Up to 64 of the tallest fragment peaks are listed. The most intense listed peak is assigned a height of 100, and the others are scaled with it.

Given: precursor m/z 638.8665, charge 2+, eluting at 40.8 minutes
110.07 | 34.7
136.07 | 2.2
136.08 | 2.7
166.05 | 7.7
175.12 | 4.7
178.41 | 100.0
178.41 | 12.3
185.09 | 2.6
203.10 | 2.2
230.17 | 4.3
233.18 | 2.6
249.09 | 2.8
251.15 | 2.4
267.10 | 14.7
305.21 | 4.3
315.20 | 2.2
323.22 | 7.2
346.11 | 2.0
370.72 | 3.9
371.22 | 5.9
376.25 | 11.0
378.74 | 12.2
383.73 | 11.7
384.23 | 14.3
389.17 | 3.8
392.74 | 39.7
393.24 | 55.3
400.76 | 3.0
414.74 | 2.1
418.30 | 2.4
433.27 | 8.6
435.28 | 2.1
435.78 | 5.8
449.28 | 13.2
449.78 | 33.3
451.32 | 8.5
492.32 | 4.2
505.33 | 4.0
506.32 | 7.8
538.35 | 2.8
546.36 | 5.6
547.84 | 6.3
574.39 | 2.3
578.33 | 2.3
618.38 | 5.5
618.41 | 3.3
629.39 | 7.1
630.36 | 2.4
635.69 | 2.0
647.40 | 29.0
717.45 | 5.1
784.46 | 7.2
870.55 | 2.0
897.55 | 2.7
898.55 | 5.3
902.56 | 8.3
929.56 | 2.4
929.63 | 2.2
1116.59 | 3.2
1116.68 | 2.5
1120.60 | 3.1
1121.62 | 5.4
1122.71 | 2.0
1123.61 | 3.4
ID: [TMTpro]-AGLTHIITM[Oxidation]
Confidence: possible, 50%
Could also be: [TMTpro]-AGLTHLITM[Oxidation], possible, 50%
Measured neutral mass: 1275.718 Da
Peak labels (first sequence): 166.05 y(1), 267.10 y(2), 376.25 b(1), 433.27 b(2), 546.36 b(3), 647.40 b(4), 784.46 b(5), 392.74 b(5)^2+, 897.55 b(6), 449.28 b(6)^2+, 203.10 y(2)-CH4SO, 249.09 y(2)-H2O, 629.39 b(4)-H2O, 383.73 b(5)-H2O^2+, 110.07 Imm-H, 305.21 cleaved tag

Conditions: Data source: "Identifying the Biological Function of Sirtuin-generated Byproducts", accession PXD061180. This one is from Homo sapiens. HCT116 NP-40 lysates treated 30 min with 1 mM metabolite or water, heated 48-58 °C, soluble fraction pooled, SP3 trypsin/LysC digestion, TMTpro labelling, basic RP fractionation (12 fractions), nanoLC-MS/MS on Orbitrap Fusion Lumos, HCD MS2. Sample conditions: strain: HCT116; material: cell lysate; extract: soluble fraction after 48-58 °C heat gradient; multiplexed treatments: water control, O-acetyl-ADP-ribose, ADP-ribose, nicotinamide, NAD, AMP (1 mM each). The proteins were cleaved with trypsin. Spectra were recorded on Orbitrap Fusion Lumos using HCD fragmentation.